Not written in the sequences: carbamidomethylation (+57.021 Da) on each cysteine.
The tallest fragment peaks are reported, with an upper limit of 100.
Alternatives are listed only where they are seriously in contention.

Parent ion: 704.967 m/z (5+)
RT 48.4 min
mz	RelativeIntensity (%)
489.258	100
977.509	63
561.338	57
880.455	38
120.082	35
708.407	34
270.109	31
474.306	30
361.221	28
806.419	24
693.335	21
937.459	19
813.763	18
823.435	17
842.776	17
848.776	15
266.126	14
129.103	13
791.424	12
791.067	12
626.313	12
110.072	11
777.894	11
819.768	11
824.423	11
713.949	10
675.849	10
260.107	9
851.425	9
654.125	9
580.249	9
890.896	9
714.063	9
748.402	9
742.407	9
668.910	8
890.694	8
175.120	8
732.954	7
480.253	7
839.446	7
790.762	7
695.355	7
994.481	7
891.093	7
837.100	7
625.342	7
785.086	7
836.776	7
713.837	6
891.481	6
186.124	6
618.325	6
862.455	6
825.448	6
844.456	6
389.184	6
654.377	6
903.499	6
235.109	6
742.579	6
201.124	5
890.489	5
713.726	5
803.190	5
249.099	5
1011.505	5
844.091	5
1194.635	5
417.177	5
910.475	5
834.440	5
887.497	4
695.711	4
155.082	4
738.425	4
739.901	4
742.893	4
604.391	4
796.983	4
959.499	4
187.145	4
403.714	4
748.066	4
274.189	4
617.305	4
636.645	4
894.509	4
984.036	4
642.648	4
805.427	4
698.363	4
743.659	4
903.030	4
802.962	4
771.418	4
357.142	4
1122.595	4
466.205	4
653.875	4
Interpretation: HQAENLLMGKEVGFFIIRASQSSPGDFSISVR (confidence 99%)
Elemental formula: C156H246N44O47S | Calculated monoisotopic mass: 3519.7933 Da | Share of listed intensity explained: 65% | From protein: GRB2-related adapter protein 2 (GRAP2, O75791) | Protein positions: 66-97 | Taxon: Homo sapiens | Precursor neutral mass: 3519.799 Da
Fragment annotation: {"489.258": "y9 2+", "977.509": "y9", "561.338": "y5", "880.455": "y8", "120.082": "Imm-F", "708.407": "y6", "270.109": "int(PGD)", "474.306": "y4", "361.221": "y3", "806.419": "b7", "693.335": "b6", "937.459": "b8", "823.435": "y7", "848.776": "b23 3+", "266.126": "b2", "626.313": "b11 2+", "110.072": "Imm-H", "777.894": "b14 2+", "819.768": "b22 3+", "675.849": "b12 2+", "851.425": "b15 2+", "580.249": "b5", "748.402": "b20 3+ 13C", "175.120": "y1", "480.253": "y9-H2O 2+", "790.762": "b21 3+", "695.355": "b13-H2O 2+", "994.481": "b9", "186.124": "int(GK)", "235.109": "int(FS)", "201.124": "int(SI)", "249.099": "b2-NH3", "417.177": "int(PGDF)", "155.082": "int(PG)", "959.499": "y9-H2O", "403.714": "b7 2+", "748.066": "b20 3+", "274.189": "y2", "617.305": "b11-H2O 2+", "805.427": "y7-H2O", "357.142": "int(SPGD)", "466.205": "b4"}

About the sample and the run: Sample organism: Homo sapiens. The enzyme used for digestion was trypsin. Fragment ions were generated by HCD.